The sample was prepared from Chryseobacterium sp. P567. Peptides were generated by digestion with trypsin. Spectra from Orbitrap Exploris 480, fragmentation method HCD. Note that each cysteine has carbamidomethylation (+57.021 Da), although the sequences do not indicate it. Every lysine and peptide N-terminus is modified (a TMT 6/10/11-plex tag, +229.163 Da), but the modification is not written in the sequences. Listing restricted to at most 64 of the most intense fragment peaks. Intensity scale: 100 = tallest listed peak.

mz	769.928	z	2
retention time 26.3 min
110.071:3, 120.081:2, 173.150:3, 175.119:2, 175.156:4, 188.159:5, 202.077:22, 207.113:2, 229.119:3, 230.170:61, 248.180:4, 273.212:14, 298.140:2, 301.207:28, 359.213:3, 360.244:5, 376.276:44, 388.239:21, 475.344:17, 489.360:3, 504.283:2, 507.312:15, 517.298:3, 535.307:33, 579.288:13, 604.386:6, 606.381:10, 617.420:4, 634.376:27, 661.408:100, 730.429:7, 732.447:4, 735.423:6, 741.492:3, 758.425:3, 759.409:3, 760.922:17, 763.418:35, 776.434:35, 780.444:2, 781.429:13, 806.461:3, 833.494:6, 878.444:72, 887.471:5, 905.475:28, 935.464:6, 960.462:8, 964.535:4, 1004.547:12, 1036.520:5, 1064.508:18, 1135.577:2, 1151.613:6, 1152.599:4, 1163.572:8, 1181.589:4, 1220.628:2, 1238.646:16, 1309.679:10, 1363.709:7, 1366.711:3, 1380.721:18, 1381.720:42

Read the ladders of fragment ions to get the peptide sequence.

The 2+ precursor at m/z 769.928 corresponds to a neutral mass of 1537.841 Da.

For the y series, read from the C-terminus and start from water plus a proton (19.018):
y1 376.276: +357.258 = K(+229.16)
y2 475.344: +99.068 = V
y3 604.386: +129.042 = E
y4 661.408: +57.022 = G
y5 776.434: +115.026 = tentatively D
y6 905.475: +129.041 = E
y7 1004.547: +99.072 = V
y8 1151.613: +147.066 = F
y9 1238.646: +87.033 = S
Beyond the last y ion, up to the whole peptide (MH+): 300.20 = A with the terminal +229.16

b series, N-terminal end first, starting from the mass of a proton (1.007):
b1 301.207: +300.200 = A with the terminal +229.16
b2 388.239: +87.032 = S
b3 535.307: +147.068 = F
b4 634.376: +99.069 = V
b5 763.418: +129.042 = E
b6 878.444: +115.026 = tentatively D
b7 935.464: +57.020 = G
b8 1064.508: +129.044 = E
b9 1163.572: +99.064 = V
Subtracting water and the last b ion from MH+: 357.27 = K(+229.16)

Partial sequence: ASFVE[115.026]GEVK.

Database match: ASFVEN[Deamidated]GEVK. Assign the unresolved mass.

- N[Deamidated]: calculated 115.027, observed 115.026
Total: 1537.839 Da calculated, 1537.841 Da from the precursor.

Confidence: 99%
Peak labels: F immonium at 120.081; internal VE at 229.119; intact tag at 230.170; a1 at 273.212; b1 at 301.207; a2 at 360.244; y1 at 376.276; b2 at 388.239; y2 at 475.344; a3 at 507.312; b3-H2O at 517.298; b3 at 535.307; y3 at 604.386; a4 at 606.381; b4 at 634.376; y4 at 661.408; a5 at 735.423; y5-H2O at 758.425; y5-NH3 at 759.409; precursor-H2O++ at 760.922; b5 at 763.418; y5 at 776.434; b6 at 878.444; y6-H2O at 887.471; y6 at 905.475; b7 at 935.464; y7 at 1004.547; a8 at 1036.520; b8 at 1064.508; a9 at 1135.577; y8 at 1151.613; b9 at 1163.572; y9-H2O at 1220.628; y9 at 1238.646